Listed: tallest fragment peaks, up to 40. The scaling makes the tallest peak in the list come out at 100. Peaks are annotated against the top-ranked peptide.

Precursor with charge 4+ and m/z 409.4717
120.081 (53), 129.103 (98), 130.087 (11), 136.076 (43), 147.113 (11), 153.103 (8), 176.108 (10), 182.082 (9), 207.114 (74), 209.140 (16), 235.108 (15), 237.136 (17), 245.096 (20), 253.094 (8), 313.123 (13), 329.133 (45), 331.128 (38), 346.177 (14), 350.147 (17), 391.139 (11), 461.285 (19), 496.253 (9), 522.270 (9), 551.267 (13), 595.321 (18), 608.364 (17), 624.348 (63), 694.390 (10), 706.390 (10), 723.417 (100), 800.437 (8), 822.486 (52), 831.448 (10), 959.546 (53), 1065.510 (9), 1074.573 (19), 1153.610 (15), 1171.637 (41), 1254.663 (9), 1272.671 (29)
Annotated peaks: 120.081 = F immonium; 129.103 = y1-H2O; 130.087 = y1-NH3; 136.076 = Y immonium; 147.113 = y1; 207.114 = internal SF-CO; 209.140 = internal HV-CO; 235.108 = internal SF; 237.136 = internal HV; 253.094 = internal DH; 346.177 = b3-NH3; 350.147 = internal PDH; 461.285 = y4; 624.348 = y5; 706.390 = y6-NH3; 723.417 = y6; 822.486 = y7; 959.546 = y8; 1074.573 = y9; 1153.610 = y10-H2O; 1254.663 = y11-H2O; 1272.671 = y11
Suggested sequence: KSFTPDHVVYARSK (99%)
Modified residues: none
Theoretical neutral mass: 1633.8576 Da
Bond coverage: 8 of 13
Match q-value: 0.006
Protein: Caveolae-associated protein 1 (CAVIN1, Q6NZI2)
Observed mass: 1633.858 Da

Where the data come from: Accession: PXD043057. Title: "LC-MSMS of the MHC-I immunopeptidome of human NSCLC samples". Material from Homo sapiens was analysed. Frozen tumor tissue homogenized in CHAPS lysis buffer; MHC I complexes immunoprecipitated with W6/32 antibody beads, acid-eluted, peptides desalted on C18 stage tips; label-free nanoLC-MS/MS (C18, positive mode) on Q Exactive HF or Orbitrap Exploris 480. The sample: material: lung tumor tissue; clinical group: non-small cell lung carcinoma; extract: MHC class I immunoprecipitation (W6/32), eluted peptides. Protease treatment was omitted before the peptides were measured.